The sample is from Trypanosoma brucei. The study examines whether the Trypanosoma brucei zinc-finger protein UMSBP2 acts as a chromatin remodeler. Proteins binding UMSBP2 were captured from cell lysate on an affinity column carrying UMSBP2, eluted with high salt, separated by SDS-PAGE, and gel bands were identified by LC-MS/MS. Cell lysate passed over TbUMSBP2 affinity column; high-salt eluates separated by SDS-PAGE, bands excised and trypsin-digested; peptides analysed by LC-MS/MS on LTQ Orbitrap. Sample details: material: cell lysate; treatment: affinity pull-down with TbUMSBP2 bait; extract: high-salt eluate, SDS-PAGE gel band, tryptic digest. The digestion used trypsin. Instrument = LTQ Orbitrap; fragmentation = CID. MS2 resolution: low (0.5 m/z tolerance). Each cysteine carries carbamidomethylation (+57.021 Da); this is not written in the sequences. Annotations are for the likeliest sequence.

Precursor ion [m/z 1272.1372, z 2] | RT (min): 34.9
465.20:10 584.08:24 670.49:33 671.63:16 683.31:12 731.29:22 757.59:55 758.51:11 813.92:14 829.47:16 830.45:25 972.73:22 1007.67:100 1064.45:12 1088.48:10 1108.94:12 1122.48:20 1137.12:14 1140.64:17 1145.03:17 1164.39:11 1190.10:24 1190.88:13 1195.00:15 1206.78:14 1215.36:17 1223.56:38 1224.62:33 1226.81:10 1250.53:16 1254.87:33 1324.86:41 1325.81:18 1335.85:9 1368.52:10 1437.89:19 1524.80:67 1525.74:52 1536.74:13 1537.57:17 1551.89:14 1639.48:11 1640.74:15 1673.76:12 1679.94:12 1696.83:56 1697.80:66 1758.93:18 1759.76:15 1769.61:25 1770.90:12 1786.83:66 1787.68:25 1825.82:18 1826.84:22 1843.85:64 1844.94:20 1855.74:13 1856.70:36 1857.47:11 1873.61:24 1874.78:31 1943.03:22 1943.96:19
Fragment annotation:
670.49  y7+
757.59  y8+ +S
1122.48  y11+ +DHI
1223.56  y12+ +T
1324.86  y13+ +T
1437.89  y14+ +I
1524.80  y15+ +S
1696.83  y17+ +GD
1843.85  y18+ +F
1943.03  y19+ +V
1215.36  y24++
1536.74  b15+
1673.76  b16+ +H
1786.83  b17+ +I
1825.82  y18-H2O+
1826.84  y18-NH3+
584.08  b6-NH3+
683.31  b7-NH3+
829.47  b8-H2O+
830.45  b8-NH3+
1088.48  b11-H2O+
1855.74  b18-H2O+
1007.67  y10+ or y20++
671.63  y7+ M+1
758.51  y8+ M+1
1224.62  y12+ M+1
1325.81  y13+ M+1
1525.74  y15+ M+1
1697.80  y17+ M+1
1787.68  b17+ M+1
1844.94  y18+ M+1
1943.96  y19+ M+1
Sequence: NAACLAVFGDSITTDHISPAGNIAK
Confidence: 0.99
Mods: only the fixed ones
Elemental formula: C109H175N31O37S
Calculated mass: 2542.2486 Da
Share of listed intensity explained: 66%
Cleavages seen: 13 of 24
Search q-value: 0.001
Source protein: Aconitate hydratase (Tb10.61.2880, Q388J9)
Position in protein: 667-691
Precursor neutral mass: 2542.260 Da
Residues the ladder does not order: A2-A6, G9-D10, P19-K25